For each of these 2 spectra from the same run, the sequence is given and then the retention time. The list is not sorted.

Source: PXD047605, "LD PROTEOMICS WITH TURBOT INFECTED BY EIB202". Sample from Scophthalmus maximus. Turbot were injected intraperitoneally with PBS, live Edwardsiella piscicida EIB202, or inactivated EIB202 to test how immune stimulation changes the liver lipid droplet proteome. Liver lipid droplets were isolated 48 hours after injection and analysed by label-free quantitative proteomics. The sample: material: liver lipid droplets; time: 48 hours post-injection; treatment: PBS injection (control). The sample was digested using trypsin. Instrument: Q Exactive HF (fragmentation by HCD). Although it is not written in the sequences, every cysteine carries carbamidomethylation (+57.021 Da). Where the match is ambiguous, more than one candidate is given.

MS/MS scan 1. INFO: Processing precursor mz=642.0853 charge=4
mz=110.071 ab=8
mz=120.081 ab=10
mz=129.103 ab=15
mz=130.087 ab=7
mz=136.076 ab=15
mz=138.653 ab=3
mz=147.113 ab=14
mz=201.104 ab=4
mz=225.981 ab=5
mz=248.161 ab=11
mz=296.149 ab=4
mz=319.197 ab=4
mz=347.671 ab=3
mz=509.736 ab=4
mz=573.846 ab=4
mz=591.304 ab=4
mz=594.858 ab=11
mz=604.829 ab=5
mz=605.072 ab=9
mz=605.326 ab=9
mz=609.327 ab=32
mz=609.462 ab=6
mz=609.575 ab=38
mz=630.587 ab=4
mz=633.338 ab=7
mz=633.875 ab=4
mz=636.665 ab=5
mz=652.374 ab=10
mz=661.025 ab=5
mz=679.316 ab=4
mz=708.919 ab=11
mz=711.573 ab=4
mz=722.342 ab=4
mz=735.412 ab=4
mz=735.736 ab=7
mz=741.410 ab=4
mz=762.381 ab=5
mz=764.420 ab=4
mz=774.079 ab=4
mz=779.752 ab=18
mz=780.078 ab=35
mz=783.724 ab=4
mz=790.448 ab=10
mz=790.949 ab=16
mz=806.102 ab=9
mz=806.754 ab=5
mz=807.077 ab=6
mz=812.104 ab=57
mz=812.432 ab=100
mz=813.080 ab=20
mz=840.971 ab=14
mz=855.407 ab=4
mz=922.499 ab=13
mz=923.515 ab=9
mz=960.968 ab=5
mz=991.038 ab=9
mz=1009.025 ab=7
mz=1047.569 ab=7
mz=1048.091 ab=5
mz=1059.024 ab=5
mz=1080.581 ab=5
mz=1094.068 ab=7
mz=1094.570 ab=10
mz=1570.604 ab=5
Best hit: MPN[+0.9840]QLHYTYLDTFGRPVLVATK (85%) / MPNQ[+0.9840]LHYTYLDTFGRPVLVATK (5%)
Same sequence; the site is what is uncertain.
Assignments for the first candidate:
m/z 110.071: immonium H
m/z 120.081: immonium F
m/z 129.103: y1-H2O+
m/z 130.087: y1-NH3+
m/z 136.076: immonium Y
m/z 147.113: y1+
m/z 201.104: a2+
m/z 248.161: y2+
m/z 319.197: y3+
m/z 594.858: y11++
m/z 609.327: y21++++
m/z 609.575: y21++++ iso1
m/z 652.374: y12++
m/z 661.025: y17+++
m/z 708.919: y13++
m/z 722.342: b6+
m/z 741.410: y19+++
m/z 779.752: y20+++
m/z 790.448: y14++
m/z 790.949: y14++ iso1
m/z 807.077: b21+++
m/z 812.104: y21+++
m/z 812.432: y21+++ iso1
m/z 840.971: y15++
m/z 922.499: y16++
m/z 991.038: y17++
m/z 1047.569: y18++
Retention time: 57.1 min

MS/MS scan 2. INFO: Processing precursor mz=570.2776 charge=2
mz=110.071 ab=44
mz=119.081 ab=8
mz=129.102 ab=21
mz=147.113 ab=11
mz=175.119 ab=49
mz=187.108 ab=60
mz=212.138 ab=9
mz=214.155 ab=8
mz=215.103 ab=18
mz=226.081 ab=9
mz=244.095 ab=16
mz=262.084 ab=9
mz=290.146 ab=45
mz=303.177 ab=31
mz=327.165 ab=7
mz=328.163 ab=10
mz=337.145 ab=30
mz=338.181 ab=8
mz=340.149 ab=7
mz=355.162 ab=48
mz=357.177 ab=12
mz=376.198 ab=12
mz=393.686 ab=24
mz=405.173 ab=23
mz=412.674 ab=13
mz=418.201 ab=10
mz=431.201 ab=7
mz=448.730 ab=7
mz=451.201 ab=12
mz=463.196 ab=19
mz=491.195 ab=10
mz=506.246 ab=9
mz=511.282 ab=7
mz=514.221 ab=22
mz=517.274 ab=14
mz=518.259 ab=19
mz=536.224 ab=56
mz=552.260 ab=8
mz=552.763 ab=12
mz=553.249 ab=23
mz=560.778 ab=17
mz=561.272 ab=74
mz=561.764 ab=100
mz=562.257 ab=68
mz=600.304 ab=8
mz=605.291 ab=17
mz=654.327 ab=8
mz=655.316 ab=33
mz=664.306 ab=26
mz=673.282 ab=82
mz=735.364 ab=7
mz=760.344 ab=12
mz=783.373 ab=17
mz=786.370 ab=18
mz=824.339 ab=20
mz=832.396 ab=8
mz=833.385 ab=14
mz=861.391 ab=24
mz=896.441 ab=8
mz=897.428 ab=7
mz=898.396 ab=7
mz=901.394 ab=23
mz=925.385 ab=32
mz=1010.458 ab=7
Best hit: QDLQHLN[+0.9840]DR (99%)
Assignments:
m/z 110.071: immonium H
m/z 175.119: y1+
m/z 226.081: b2-H2O+
m/z 244.095: b2+
m/z 290.146: y2+
m/z 328.163: y5++
m/z 340.149: b3-NH3+
m/z 357.177: b3+
m/z 405.173: y3+
m/z 448.730: y7++
m/z 506.246: y8++
m/z 518.259: y4+
m/z 561.272: parent-H2O++
m/z 561.764: parent-NH3++
m/z 655.316: y5+
m/z 783.373: y6+
m/z 832.396: b7-H2O+
m/z 833.385: b7-NH3+
Retention time: 7.0 min